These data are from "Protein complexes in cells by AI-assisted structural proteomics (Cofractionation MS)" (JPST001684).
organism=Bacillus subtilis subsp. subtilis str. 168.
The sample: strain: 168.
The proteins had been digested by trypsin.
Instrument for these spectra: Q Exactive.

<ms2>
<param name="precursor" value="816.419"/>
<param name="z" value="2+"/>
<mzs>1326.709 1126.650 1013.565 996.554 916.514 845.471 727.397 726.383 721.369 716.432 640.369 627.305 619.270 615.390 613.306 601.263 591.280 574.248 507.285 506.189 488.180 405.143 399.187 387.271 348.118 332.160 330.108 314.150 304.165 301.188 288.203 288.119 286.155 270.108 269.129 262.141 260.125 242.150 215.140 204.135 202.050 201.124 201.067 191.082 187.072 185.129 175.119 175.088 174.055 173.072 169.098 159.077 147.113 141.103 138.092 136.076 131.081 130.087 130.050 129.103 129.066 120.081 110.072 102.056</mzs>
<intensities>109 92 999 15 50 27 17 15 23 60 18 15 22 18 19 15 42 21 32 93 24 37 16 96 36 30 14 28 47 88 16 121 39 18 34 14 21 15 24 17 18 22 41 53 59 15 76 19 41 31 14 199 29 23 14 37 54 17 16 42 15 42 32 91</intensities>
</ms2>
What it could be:
1. TGEW[Dioxidation]LPAETLDVIR	90%
Mods: dioxidation on W4
Molecular formula: C72H114N18O25
Share of listed intensity explained: 74%
Bonds covered: 10 of 13
Protein match: Isocitrate dehydrogenase [NADP] (icd, P39126)
Protein's organism: Bacillus subtilis
Residues whose order the peaks leave open: T1-G2, T9-D11
Interpreted peaks: imm. E at 102.06, a2 at 131.08, internal-PA-CO at 141.10, b2 at 159.08, internal-PA at 169.10, y1 at 175.12, internal-GE at 187.07, internal-TL at 215.14, a3 at 260.13, b3-H2O at 270.11, b3 at 288.12, y2 at 288.20, internal-W[Dioxidation]L-CO at 304.17, internal-EW[Dioxidation]-H2O at 330.11, internal-W[Dioxidation]L at 332.16, internal-EW[Dioxidation] at 348.12, y3 at 387.27, internal-PAET at 399.19, internal-GEW[Dioxidation] at 405.14, b4-H2O at 488.18, b4 at 506.19, y9²⁺ at 507.29, a5 at 591.28, b5-H2O at 601.26, b5 at 619.27, y6 at 716.43, y7 at 845.47, y8 at 916.51, y9 at 1013.57, y10 at 1126.65, y11-H2O at 1326.71